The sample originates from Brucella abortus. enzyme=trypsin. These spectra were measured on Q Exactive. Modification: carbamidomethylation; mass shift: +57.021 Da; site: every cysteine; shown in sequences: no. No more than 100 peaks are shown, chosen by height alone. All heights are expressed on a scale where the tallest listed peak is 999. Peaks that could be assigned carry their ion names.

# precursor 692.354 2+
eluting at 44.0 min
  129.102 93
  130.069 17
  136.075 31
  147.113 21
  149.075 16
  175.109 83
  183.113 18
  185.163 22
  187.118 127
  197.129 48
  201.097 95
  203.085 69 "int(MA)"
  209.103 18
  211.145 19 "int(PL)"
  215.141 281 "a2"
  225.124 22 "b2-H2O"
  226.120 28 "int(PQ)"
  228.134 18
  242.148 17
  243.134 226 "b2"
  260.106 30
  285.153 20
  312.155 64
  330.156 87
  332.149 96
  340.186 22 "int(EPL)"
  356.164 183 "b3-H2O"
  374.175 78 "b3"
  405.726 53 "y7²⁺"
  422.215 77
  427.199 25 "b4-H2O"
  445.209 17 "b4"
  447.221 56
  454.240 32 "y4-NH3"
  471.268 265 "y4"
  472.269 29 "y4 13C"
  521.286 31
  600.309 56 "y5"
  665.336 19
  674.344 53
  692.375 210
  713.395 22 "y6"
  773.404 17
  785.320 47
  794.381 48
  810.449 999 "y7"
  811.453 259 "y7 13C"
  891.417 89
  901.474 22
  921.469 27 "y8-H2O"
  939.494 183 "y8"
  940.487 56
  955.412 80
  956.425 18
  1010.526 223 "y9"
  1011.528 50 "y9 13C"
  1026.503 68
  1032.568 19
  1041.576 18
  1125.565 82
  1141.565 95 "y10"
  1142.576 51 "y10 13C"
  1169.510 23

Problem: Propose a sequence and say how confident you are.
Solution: ELMAEPLEPQAR [secure, 99%]
Probable second peptide in the scan: HANVVSGEAGGITQHIGAYQVVQNGQK, charge 4, m/z 691.36; its peaks: 147.113 y1; 209.103 b2; 422.215 b4; 521.286 b5; 665.336 b7; 794.381 b8